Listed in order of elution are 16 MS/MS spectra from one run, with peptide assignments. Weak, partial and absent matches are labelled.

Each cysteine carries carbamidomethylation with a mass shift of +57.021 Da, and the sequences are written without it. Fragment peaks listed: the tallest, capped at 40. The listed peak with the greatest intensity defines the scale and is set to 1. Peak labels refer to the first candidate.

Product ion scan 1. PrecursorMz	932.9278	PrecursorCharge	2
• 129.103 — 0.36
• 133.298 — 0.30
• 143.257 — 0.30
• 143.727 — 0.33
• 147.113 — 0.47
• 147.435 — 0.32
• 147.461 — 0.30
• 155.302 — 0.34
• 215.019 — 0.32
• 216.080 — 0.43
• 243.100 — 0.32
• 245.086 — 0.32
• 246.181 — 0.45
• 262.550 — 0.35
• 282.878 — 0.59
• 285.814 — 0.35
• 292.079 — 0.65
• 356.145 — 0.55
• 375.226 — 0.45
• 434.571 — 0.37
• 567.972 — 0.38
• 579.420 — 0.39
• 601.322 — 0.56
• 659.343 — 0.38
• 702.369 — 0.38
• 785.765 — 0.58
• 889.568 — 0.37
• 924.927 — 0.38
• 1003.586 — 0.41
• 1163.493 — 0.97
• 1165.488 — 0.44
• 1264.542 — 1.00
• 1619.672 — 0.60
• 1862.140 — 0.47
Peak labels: 147.113 (y1 +K); 246.181 (y2 +V); 375.226 (y3 +E); 601.322 (y5 +PE); 702.369 (y6 +T); 292.079 (b2 +CM); 1163.493 (b10); 1264.542 (b11 +T); 1619.672 (b14 +PEE); 129.103 (y1-H2O); 356.145 (PEE internal)
Likeliest peptide: CMVSQATRNDTPEEVK
Estimated confidence: 90%
Alternatives: none in contention
PTMs: only the fixed ones
Protein: Stress-induced-phosphoprotein 1 (STIP1, A0A671U2K8)
Residues: 498-513
Species: Sparus aurata

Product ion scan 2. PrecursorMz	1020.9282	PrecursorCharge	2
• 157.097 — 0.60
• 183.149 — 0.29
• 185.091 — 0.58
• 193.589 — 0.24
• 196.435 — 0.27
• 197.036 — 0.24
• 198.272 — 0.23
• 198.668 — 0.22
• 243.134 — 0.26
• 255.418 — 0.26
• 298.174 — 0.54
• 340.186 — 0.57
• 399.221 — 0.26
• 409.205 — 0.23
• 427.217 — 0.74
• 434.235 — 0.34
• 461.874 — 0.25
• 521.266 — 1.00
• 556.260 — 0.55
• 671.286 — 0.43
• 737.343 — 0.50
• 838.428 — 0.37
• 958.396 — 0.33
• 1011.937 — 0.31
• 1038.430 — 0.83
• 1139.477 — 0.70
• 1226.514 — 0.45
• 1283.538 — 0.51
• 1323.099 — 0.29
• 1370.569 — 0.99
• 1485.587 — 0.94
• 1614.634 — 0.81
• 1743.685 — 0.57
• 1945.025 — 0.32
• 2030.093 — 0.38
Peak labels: 434.235 (y4); 521.266 (y5 +S); 737.343 (y7 +TD); 1038.430 (y10 +GED); 1139.477 (y11 +T); 1226.514 (y12 +S); 1283.538 (y13 +G); 1370.569 (y14 +S); 1485.587 (y15 +D); 1614.634 (y16 +E); 1743.685 (y17 +E); 185.091 (b2 +SP); 298.174 (b3 +L); 427.217 (b4 +E); 556.260 (b5 +E); 671.286 (b6 +D); 409.205 (b4-H2O); 157.097 (a2); 399.221 (a4); 243.134 (LE internal); 340.186 (PLE internal)
Likeliest peptide: SPLEEDSGSTGEDTDSTASR
Estimated confidence: 99%
Alternatives: none in contention
PTMs: none
Protein: Stromal interaction molecule 1a (STIM1, A0A671Y6L4)
Residues: 763-782
Species: Sparus aurata

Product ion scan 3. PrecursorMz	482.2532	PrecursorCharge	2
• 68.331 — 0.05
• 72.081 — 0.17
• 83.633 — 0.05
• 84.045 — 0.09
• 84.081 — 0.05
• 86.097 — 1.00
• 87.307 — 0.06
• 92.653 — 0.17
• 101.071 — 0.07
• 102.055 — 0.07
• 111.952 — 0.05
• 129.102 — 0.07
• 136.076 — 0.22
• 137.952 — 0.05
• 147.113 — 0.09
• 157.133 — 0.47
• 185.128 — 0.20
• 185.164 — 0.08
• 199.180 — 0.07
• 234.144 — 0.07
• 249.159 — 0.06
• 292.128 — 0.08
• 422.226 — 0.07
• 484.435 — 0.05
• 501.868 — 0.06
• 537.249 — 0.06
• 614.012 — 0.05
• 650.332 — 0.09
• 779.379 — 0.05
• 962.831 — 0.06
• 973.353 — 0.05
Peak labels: 147.113 (y1 +K); 234.144 (y2 +S); 422.226 (y4 +ST); 537.249 (y5 +D); 650.332 (y6 +L); 779.379 (y7 +E); 185.128 (b2 +AL); 129.102 (y1-H2O); 157.133 (a2); 84.045 (imm(E-H2O)); 84.081 (imm(K-NH3)); 86.097 (imm(L/I)); 102.055 (imm(E))
Likeliest peptide: ALELDSTSK
Estimated confidence: 99%
Alternatives: none in contention
PTMs: none
Protein: Stress-induced-phosphoprotein 1 (STIP1, A0A671U2K8)
Residues: 481-489
Species: Sparus aurata

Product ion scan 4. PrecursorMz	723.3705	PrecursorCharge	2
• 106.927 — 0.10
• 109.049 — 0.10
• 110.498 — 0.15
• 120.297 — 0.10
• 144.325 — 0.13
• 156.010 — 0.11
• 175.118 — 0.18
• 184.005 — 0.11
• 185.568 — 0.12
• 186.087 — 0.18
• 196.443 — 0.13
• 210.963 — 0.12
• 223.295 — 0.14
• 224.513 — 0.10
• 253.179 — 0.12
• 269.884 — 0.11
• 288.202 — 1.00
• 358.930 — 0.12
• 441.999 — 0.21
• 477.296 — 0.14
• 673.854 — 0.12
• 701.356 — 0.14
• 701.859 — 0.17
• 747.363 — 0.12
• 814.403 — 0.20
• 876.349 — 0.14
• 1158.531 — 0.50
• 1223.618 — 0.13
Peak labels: 175.118 (y1 +R); 288.202 (y2 +L); 747.363 (y7); 814.403 (b7); 1158.531 (b11)
Likeliest peptide: TQRELADAASDLR
Estimated confidence: 90%
Alternatives: none in contention
PTMs: none
Protein: Periplakin (PPL, A0A671V0I1)
Residues: 651-663
Species: Sparus aurata

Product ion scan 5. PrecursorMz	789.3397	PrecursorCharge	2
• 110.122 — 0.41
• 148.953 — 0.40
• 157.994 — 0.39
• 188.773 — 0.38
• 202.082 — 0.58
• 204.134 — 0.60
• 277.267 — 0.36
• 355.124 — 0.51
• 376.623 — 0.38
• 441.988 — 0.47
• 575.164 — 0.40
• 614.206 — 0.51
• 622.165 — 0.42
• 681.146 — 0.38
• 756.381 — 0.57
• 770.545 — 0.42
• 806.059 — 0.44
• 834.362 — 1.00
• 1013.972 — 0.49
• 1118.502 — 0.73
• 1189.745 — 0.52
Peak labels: 204.134 (y2 +GK); 834.362 (y7); 1118.502 (y10 +NGI); 202.082 (b2 +SN); 614.206 (b6-NH3)
Likeliest peptide: SNEENGIEGEEWGK
Estimated confidence: 90%
Alternatives: none in contention
PTMs: none
Protein: Dynamin-1-like protein (DNM1L, A0A671VDK2)
Residues: 78-91
Species: Sparus aurata

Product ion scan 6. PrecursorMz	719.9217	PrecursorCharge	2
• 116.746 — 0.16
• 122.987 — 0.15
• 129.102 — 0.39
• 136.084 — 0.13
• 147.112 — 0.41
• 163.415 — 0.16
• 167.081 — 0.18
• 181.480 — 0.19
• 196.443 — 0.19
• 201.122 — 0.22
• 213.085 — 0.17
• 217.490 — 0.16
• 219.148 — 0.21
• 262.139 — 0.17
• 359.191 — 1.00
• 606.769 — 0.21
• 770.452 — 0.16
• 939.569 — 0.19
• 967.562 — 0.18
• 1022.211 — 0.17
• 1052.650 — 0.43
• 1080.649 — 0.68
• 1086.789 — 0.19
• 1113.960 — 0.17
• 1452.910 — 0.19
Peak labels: 147.112 (y1 +K); 262.139 (y2 +D); 359.191 (y3 +P); 967.562 (b9); 1080.649 (b10 +L); 129.102 (y1-H2O); 939.569 (a9); 1052.650 (a10); 213.085 (PD internal)
Likeliest peptide: IRITQGQGLLPDK
Estimated confidence: 90%
Alternatives: none in contention
PTMs: none

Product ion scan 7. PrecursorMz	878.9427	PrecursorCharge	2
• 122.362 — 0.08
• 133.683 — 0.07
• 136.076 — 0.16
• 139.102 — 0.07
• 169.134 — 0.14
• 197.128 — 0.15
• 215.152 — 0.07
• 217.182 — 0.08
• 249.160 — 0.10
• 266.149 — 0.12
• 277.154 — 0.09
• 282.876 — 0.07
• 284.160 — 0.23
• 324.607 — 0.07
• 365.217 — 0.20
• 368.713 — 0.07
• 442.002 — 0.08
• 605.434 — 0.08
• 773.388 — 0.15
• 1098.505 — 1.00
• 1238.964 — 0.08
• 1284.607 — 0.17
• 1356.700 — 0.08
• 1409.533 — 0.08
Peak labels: 1098.505 (y10); 1284.607 (y12 +SV); 277.154 (b2 +IY); 249.160 (a2); 169.134 (PV-CO internal); 197.128 (PV internal); 266.149 (PVS-H2O internal); 284.160 (PVS internal); 136.076 (imm(Y))
Likeliest peptide: IYPVSVPYSNSQSTSK
Estimated confidence: 60%
Alternatives: none in contention

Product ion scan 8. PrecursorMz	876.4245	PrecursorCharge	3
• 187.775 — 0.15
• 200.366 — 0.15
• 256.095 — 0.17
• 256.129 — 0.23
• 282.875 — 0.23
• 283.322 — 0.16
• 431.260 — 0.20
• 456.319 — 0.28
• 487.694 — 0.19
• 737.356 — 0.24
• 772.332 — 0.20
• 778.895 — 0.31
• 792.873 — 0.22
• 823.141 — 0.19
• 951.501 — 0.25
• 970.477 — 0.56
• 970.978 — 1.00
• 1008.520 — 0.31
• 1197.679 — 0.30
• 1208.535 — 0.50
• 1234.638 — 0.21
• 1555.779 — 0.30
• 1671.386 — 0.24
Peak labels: 431.260 (y4); 1234.638 (y12); 1555.779 (y15 +PHS); 970.477 (y19++); 970.978 (y19++ isotope)
Likeliest peptide: GTTNNSLPGTEPHSFDTAQGALGQVK
Estimated confidence: 60%
Alternatives: none in contention

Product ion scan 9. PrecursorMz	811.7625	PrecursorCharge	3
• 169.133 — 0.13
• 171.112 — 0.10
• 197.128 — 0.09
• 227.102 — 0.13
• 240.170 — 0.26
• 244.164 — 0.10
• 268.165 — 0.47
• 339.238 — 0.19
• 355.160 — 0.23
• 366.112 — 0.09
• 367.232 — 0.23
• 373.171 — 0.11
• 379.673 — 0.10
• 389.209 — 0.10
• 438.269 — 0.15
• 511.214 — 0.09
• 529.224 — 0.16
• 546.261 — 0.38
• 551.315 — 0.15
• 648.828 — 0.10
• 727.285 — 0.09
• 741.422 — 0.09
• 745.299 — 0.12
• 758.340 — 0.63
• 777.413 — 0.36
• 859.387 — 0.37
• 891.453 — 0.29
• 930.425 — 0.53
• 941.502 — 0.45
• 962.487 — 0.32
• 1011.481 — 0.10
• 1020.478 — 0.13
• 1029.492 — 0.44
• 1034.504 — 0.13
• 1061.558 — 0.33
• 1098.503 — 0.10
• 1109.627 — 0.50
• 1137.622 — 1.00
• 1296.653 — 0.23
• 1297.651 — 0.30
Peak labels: 546.261 (y5); 758.340 (y7 +PD); 379.673 (y7++); 859.387 (y8 +T); 930.425 (y9 +A); 1029.492 (y10 +V); 1296.653 (y13 +PGI); 648.828 (y13++); 741.422 (b6); 941.502 (b8 +AE); 1137.622 (b10 +PV); 1011.481 (y10-H2O); 1109.627 (a10); 169.133 (PV-CO internal); 171.112 (GI internal); 197.128 (PV internal); 227.102 (EP internal); 268.165 (PGI internal); 367.232 (VPGI internal); 438.269 (PGIVA internal); 1297.651 (y13 isotope)
Likeliest peptide: ETQRLIAEPVPGIVATPDEGNAR
Estimated confidence: 90%
Alternatives: none in contention
PTMs: none
Probable second peptide in the scan: AAETEDQPTDSQVVANPEQYIK [z=3] - 373.171 (b4); 551.315 (y4); 745.299 (b7); 777.413 (y6); 891.453 (y7); 962.487 (y8); 1061.558 (y9)

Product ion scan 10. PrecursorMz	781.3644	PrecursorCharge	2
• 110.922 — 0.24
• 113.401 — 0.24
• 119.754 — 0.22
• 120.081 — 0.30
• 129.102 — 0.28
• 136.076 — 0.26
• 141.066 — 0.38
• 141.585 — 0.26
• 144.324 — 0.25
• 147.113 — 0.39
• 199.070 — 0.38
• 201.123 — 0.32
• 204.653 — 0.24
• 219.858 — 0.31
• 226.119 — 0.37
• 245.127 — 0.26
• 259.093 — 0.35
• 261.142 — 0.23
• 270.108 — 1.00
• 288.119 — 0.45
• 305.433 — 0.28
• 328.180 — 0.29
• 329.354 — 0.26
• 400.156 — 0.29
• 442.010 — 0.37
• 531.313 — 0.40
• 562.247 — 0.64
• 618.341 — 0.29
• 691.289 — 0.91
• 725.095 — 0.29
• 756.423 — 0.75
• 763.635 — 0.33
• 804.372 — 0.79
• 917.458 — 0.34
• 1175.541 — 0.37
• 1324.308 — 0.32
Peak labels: 147.113 (y1 +K); 562.247 (y5); 691.289 (y6 +E); 804.372 (y7 +L); 917.458 (y8 +I); 1175.541 (y10 +EE); 288.119 (b3 +ASE); 129.102 (y1-H2O); 141.066 (b2-H2O); 270.108 (b3-H2O)
Likeliest peptide: ASEVEEILEGNDEK
Estimated confidence: 99%
Alternatives: none in contention
PTMs: none
Protein: SWI/SNF-related matrix-associated actin-dependent regulator of chromatin subfamily B member 1 (SMARCB1, A0A671X6S5)
Residues: 101-114
Species: Sparus aurata

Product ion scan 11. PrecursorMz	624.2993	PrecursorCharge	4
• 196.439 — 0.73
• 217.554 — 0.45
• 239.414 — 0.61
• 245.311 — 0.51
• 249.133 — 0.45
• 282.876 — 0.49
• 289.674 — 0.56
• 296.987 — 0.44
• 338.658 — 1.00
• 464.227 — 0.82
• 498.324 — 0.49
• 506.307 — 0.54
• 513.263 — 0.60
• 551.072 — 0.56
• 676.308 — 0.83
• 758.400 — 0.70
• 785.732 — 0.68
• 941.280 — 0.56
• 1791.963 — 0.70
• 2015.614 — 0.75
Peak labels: 464.227 (y4); 676.308 (y6 +PD); 338.658 (y6++)
Likeliest peptide: ANIRDNHDGTYLVSYVPDMTGR
Estimated confidence: 60%
Alternatives: none in contention

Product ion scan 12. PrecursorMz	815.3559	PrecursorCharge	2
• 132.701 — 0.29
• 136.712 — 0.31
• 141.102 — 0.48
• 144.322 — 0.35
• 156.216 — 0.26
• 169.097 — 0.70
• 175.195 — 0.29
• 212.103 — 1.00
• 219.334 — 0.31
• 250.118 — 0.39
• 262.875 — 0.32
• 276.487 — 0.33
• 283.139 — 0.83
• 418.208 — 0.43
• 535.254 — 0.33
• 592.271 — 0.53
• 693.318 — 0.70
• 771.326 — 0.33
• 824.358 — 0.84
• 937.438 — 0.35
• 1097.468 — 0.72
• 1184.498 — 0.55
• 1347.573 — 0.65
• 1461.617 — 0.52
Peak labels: 535.254 (y4); 592.271 (y5 +G); 693.318 (y6 +T); 824.358 (y7 +M); 937.438 (y8 +I); 1097.468 (y9 +C); 1184.498 (y10 +S); 1347.573 (y11 +Y); 1461.617 (y12 +N); 169.097 (b2 +AP); 283.139 (b3 +N); 771.326 (y13-NH3++); 141.102 (a2); 212.103 (PN internal)
Likeliest peptide: APNYSCIMTGSWDK
Estimated confidence: 99%
Alternatives: none in contention
PTMs: only the fixed ones
Protein: Rae1 protein homolog (RAE1, A0A671TL94)
Residues: 138-151
Species: Sparus aurata

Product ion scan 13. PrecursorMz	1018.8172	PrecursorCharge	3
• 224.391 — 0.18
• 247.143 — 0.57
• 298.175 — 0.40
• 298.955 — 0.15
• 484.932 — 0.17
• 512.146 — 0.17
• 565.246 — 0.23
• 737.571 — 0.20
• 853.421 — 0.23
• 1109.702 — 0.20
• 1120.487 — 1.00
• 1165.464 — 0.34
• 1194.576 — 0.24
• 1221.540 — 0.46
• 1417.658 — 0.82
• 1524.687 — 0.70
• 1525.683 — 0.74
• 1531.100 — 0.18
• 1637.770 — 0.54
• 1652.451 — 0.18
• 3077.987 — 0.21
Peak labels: 565.246 (y5); 1120.487 (y11); 1221.540 (y12 +T); 1417.658 (y14 +PV); 247.143 (b2 +VF); 1194.576 (b10); 1524.687 (b13 +QSD); 1637.770 (b14 +I); 298.175 (PVT internal); 1525.683 (b13 isotope)
Likeliest peptide: VFIFQACRGDQSDIPVTPCAAGVSESDK
Estimated confidence: 90%
Alternatives: none in contention
PTMs: only the fixed ones
Protein: Caspase-6 (CASP6, A0A671WS44)
Residues: 163-190
Species: Sparus aurata

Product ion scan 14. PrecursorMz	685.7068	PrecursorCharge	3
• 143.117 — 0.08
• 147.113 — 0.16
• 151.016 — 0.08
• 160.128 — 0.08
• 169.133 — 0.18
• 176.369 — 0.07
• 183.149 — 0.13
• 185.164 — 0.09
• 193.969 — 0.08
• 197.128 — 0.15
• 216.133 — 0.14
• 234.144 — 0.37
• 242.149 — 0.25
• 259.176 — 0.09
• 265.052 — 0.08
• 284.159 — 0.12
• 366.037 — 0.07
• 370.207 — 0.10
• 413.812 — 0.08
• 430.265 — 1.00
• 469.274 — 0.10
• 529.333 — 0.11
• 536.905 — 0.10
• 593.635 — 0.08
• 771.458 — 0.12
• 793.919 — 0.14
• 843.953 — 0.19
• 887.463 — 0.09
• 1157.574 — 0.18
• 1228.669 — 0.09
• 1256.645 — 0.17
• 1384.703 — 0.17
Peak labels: 147.113 (y1 +K); 234.144 (y2 +S); 430.265 (y4 +PV); 529.333 (y5 +V); 771.458 (y7 +EL); 793.919 (y13++); 242.149 (b3 +AGL); 370.207 (b4 +Q); 469.274 (b5 +V); 216.133 (y2-H2O); 169.133 (VP-CO internal); 197.128 (VP internal); 284.159 (PVS internal)
Likeliest peptide: AGLQVWRVENMELVPVSK
Estimated confidence: 90%
Alternatives: none in contention
PTMs: none
Protein: Gelsolin (GSN, A0A671U3D8)
Residues: 67-84
Species: Sparus aurata

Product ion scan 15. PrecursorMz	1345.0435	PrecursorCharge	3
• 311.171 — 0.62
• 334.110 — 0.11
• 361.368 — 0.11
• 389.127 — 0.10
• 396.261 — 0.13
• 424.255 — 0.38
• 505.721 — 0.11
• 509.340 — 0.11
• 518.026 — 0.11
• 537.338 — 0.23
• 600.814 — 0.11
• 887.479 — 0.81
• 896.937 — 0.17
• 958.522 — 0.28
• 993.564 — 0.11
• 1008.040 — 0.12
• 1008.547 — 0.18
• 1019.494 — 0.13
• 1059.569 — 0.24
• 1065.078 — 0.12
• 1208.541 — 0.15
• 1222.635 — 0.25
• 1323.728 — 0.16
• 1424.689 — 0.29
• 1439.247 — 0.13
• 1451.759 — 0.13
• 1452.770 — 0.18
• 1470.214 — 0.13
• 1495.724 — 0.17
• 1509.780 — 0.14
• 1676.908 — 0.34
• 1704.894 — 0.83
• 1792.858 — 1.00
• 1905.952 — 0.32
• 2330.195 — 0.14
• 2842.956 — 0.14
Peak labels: 887.479 (y8); 958.522 (y9 +A); 1059.569 (y10 +T); 1222.635 (y11 +Y); 1424.689 (y13 +SD); 1495.724 (y14 +A); 1792.858 (y17 +PEA); 896.937 (y17++); 1905.952 (y18 +L); 1008.547 (b10); 1451.759 (b14); 1704.894 (b17 +GPV); 1008.040 (b20++ +PNV); 1676.908 (a17); 311.171 (PNV internal); 424.255 (PNVI internal); 537.338 (PNVIL internal); 1452.770 (b14 isotope)
Likeliest peptide: GTAIQIRGPNVNTEGPVPNVILPEAASDYTAPEINSSIK
Estimated confidence: 90%
Alternatives: none in contention
PTMs: none
Protein: AHNAK nucleoprotein (AHNAK, A0A671VWS5)
Residues: 447-485
Species: Sparus aurata

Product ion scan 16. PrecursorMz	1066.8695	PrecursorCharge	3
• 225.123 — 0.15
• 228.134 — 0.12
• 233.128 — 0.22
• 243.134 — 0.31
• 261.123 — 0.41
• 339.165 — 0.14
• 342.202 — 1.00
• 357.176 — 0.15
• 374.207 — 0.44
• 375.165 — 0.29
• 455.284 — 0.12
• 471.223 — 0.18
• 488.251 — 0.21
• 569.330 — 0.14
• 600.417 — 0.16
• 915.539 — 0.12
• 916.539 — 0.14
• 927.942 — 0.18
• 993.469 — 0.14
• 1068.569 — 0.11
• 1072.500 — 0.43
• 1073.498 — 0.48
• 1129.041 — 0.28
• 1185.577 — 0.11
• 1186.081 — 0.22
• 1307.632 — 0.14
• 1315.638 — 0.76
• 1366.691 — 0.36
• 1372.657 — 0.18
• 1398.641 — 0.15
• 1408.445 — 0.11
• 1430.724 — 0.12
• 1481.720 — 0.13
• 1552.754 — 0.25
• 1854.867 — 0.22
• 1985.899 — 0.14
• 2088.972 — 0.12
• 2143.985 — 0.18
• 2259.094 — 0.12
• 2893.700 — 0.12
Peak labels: 600.417 (y5); 915.539 (y7 +WE); 1366.691 (y10 +CQY); 1481.720 (y11 +D); 1552.754 (y12 +A); 1854.867 (y16); 927.942 (y16++); 1985.899 (y17 +M); 993.469 (y17++); 2143.985 (y19 +GT); 1072.500 (y19++); 1129.041 (y20++ +L); 1185.577 (y21++ +L); 1315.638 (y23++ +PY); 1372.657 (y24++ +N); 342.202 (b3 +VIE); 455.284 (b4 +I); 569.330 (b5 +N); 225.123 (IE-H2O internal); 228.134 (IN internal); 233.128 (PY-CO internal); 243.134 (IE internal); 261.123 (PY internal); 339.165 (EIN-H2O internal); 357.176 (EIN internal); 374.207 (PYL internal); 375.165 (NPY internal); 488.251 (INPY internal); 1186.081 (y21++ isotope)
Likeliest peptide: VIEINPYLLGTMSGSAADCQYWERLLAK
Estimated confidence: 90%
Alternatives: none in contention
PTMs: only the fixed ones
Protein: Proteasome subunit beta (PSMB8, A0A671XE71)
Residues: 105-132
Species: Sparus aurata

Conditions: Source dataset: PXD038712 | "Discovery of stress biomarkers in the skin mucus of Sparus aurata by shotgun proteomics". The sample analysed here came from Sparus aurata. The sample: material: skin mucus; treatment: hypoxia. Proteins were proteolysed with trypsin. Data acquired on Q Exactive.